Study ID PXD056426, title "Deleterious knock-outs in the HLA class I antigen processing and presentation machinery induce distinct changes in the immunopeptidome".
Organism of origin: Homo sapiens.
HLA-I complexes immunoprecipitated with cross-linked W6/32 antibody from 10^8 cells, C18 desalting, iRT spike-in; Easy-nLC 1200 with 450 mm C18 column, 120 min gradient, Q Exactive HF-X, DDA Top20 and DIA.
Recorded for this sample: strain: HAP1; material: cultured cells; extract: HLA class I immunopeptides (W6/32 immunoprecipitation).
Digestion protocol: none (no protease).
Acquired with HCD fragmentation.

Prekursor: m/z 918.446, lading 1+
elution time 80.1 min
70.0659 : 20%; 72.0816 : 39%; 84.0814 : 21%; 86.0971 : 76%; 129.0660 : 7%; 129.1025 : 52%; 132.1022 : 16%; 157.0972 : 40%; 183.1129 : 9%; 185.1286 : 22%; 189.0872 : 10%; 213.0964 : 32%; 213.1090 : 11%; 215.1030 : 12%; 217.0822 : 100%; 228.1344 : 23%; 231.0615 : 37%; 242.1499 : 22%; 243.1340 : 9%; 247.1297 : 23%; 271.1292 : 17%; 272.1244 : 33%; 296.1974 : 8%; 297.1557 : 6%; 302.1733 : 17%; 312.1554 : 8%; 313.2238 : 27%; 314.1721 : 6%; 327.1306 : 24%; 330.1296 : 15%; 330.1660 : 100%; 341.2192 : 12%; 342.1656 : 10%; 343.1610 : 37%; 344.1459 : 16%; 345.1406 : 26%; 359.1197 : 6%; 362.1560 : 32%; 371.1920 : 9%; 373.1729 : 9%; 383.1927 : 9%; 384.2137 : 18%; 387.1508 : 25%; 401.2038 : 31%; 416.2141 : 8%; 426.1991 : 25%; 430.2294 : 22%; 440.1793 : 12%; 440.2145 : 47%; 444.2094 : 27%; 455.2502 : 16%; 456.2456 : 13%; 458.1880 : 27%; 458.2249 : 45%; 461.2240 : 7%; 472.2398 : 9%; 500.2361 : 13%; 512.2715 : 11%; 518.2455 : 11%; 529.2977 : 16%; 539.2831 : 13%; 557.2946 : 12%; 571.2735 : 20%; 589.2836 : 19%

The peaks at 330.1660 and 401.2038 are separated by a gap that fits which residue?
The residue matching the gap of 71.0378 is alanine (A), residue mass 71.0371.

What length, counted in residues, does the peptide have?
Its length is 9 residues.

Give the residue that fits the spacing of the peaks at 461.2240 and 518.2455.
Delta = 57.0215; match: glycine (G) (residue mass 57.0215).

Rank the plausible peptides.
SEIAGVDDL - firm, 99%

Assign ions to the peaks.
  72.0816 V immonium
  86.0971 L/I immonium
  129.0660 internal AG
  129.1025 internal GV-CO
  132.1022 y1
  157.0972 internal GV
  185.1286 internal IA
  189.0872 a2
  215.1030 internal VD
  217.0822 b2
  228.1344 internal AGV
  231.0615 internal DD
  242.1499 internal IAG
  243.1340 internal EI
  247.1297 y2
  272.1244 internal GVD
  302.1733 a3
  314.1721 internal EIA
  330.1296 internal VDD
  330.1660 b3
  341.2192 internal IAGV
  343.1610 internal AGVD
  344.1459 y3-H2O
  362.1560 y3
  371.1920 internal EIAG
  383.1927 b4-H2O
  387.1508 internal GVDD
  401.2038 b4
  430.2294 a5
  440.2145 b5-H2O
  458.2249 b5
  461.2240 y4
  500.2361 y5-H2O
  518.2455 y5
  529.2977 a6
  539.2831 b6-H2O
  557.2946 b6
  571.2735 y6-H2O
  589.2836 y6

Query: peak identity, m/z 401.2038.
The peak at m/z 401.2038 is the ion b4, which here means the first 4 residues (SEIA), charge 1+.

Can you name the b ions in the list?
b2, b3, b4, b5 and b6.

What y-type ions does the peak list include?
y1, y2, y3, y4, y5 and y6.